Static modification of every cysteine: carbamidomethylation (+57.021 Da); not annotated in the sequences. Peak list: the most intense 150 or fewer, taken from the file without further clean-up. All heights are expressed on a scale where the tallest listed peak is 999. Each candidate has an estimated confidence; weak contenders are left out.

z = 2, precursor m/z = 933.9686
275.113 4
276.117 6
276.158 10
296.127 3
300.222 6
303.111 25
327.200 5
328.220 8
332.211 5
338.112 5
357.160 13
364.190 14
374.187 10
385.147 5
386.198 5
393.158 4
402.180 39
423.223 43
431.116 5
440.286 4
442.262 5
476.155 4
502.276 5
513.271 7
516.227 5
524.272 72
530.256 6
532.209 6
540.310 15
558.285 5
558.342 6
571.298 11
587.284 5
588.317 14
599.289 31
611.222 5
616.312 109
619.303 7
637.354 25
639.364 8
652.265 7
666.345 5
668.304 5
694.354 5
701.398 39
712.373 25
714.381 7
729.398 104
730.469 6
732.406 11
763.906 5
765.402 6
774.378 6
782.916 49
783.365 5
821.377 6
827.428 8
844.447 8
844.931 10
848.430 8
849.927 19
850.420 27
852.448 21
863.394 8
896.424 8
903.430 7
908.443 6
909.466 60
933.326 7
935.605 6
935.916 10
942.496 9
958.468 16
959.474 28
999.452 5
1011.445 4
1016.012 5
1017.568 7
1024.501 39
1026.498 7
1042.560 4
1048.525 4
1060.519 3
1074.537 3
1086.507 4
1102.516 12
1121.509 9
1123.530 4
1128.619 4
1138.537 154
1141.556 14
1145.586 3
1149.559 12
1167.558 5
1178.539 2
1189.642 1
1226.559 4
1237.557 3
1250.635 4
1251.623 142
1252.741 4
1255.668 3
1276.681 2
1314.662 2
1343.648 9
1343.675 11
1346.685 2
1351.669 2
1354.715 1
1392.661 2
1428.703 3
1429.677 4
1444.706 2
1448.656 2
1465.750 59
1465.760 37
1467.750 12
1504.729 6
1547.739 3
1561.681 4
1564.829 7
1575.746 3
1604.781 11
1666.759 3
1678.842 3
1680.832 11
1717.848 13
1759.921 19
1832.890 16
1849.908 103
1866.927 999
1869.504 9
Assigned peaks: 275.113 a3, 276.158 y2, 303.111 b3, 374.187 a4, 385.147 b4-NH3, 402.180 b4, 423.223 y3, 524.272 y4, 588.317 a5, 599.289 b5-NH3, 616.312 b5, 637.354 y5, 701.398 a6, 712.373 b6-NH3, 729.398 b6, 765.402 y6, 782.916 y13++, 848.430 y14++, 852.448 y7, 909.466 y8, 958.468 b8, 1024.501 y9, 1102.516 b10, 1121.509 y10-NH3, 1138.537 y10, 1251.623 y11, 1343.675 b12, 1444.706 b13, 1465.750 y12, 1564.829 y13, 1678.842 y14-NH3, 1866.927 precursor
Likeliest peptide: GNMVK[+86.0368]LNDGSQITFEK
Estimated confidence: 90%
PTMs: hydroxyisobutyrylation on K5; Molecular formula: C80H131N21O28S; Monoisotopic mass: 1865.9193 Da; Precursor error: +1.8 ppm; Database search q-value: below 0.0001; Protein: Apoptosis-inducing factor 1, mitochondrial (Aifm1, Q9Z0X1); Location: 239-254; Species: Mus musculus; Precursor neutral mass: 1865.923 Da; Residues whose order the peaks leave open: G1-N2, E15-K16

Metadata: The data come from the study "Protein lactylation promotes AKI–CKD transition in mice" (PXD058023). The sample was sourced from Mus musculus. Conditions of this sample: material: kidney. Cleaved with trypsin. MS instrument: timsTOF Pro. Peaks come from MaxQuant's processed lists, in which most multiply charged fragments are given as 1+.